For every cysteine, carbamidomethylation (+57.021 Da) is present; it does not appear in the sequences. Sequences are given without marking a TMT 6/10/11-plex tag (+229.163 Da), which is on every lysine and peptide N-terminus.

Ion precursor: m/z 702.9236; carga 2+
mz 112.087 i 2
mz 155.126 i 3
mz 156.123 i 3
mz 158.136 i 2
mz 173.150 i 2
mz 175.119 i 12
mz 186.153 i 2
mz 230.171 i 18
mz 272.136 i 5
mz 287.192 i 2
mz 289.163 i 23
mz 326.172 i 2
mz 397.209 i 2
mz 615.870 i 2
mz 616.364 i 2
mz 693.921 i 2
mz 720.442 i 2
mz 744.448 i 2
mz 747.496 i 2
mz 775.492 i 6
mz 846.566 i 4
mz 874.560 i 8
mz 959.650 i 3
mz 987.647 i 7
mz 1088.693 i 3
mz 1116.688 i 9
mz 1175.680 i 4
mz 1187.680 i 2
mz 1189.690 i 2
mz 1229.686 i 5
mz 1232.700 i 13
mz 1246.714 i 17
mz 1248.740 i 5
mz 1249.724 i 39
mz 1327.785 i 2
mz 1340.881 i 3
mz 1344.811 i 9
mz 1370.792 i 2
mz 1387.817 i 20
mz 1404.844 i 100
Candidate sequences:
#1 GMKVIENR (confidence 0.99)
Mods: only the fixed ones
Monoisotopic mass: 1403.8324 Da
Precursor mass error: +0.1 ppm
Intensity explained: 59%
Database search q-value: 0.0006
Neutral mass: 1403.833 Da
Annotated peaks: imm(R-17) 112.087; y1 175.119; cleaved tag 230.171; y2-17 272.136; b1 287.192; y2 289.163; b7^2+ 615.870; parent-18^2+ 693.921; a3 747.496; b3 775.492; a4 846.566; b4 874.560; a5 959.650; b5 987.647; a6 1088.693; b6 1116.688; parent 1404.844

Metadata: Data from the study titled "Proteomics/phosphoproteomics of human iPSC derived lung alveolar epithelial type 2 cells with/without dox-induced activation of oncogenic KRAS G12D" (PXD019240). Taxon: Homo sapiens. Sample details: strain: iPSC line with NKX2-1 GFP and SFTPC tdTomato reporters; material: iPSC-derived alveolar epithelial type 2 cells; genotype: doxycycline-inducible KRAS G12D in AAVS1; extract: whole proteome; tmt mix: doxycycline vs vehicle. Enzyme: trypsin. The mass spectrometer was Q Exactive HF-X. Where isotope peaks gave a fragment's charge, it was converted to its singly charged m/z.